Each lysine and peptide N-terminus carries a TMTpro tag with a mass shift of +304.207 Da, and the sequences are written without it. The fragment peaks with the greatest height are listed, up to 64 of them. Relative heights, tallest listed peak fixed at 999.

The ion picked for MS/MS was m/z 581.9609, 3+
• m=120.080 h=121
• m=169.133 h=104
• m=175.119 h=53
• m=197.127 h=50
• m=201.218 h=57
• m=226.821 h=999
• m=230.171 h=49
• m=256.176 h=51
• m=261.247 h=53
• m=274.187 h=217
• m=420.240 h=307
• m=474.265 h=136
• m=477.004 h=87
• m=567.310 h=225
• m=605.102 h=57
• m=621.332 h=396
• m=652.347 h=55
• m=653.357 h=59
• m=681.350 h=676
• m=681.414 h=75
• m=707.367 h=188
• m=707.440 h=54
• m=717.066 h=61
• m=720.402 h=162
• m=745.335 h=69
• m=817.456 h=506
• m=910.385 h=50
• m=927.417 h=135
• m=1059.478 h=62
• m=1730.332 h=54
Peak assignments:
y1 +R 175.119
y2 +V 274.187
y4 +AE 474.265
y5 +F 621.332
y6 +V 720.402
y7 +P 817.456
b1 +D 420.240
b2 +F 567.310
b3 +N 681.350
b5 +MD 927.417
y2-H2O 256.176
b5-NH3 910.385
a3 653.357
internal PV-CO 169.133
internal PV 197.127
imm(F) 120.080
Best hit: DFNMDPVFAEVR
Assignment confidence: 0.99
Modifications: only the fixed ones
Elemental formula: C72[13C]7H119N17[15N]2O23S
Bond coverage: 9 of 11
Source protein: ABC-type transporter (Bd2207, Q6ML16)
Precursor neutral mass: 1742.861 Da

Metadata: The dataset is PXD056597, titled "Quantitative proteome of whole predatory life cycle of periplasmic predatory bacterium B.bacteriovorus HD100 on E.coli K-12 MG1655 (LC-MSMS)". Source organism: Bdellovibrio bacteriovorus HD100. The sample: strain: HD100 and K-12 MG1655; material: cell pellet; genotype: wild type; medium: Ca/HEPES buffer. The proteins were cleaved with trypsin. Tandem mass spectra were obtained on Orbitrap Fusion Lumos.